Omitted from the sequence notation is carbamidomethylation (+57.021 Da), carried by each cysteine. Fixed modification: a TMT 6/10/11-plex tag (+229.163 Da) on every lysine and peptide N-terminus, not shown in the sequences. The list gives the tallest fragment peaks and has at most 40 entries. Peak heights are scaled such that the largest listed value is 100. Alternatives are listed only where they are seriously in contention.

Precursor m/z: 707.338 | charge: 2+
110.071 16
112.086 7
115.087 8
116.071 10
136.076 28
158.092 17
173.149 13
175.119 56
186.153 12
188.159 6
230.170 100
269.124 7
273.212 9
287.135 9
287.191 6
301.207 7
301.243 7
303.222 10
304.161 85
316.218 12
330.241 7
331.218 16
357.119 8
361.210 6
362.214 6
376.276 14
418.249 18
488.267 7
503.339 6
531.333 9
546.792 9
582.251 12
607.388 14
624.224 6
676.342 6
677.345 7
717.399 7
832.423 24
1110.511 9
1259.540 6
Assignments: 175.119 y1+, 304.161 y2+, 582.251 y4+, 331.218 b1+, 418.249 b2+, 531.333 b3+, 717.399 b5+, 832.423 b6+, 1110.511 b8+, 158.092 y1-NH3+, 287.135 y2-NH3+, 303.222 a1+, 503.339 a3+, 112.086 imm R-NH3, 136.076 imm Y, 230.170 whole tag
Top hit: TSIGEDYDER (0.99)
Chemical formula: C56[13C]4H93N14[15N]O24
Calculated monoisotopic mass: 1412.6622 Da
Matched intensity: 66%
Bond coverage: 7 of 9
Measured neutral mass: 1412.661 Da

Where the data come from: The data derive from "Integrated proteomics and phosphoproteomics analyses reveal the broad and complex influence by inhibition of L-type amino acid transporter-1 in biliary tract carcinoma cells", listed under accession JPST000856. Sample species: Homo sapiens. The sample: strain: HuCCT1; material: biliary tract cancer cells; extract: whole proteome. Enzyme used for proteolysis: trypsin. Recorded on Q Exactive.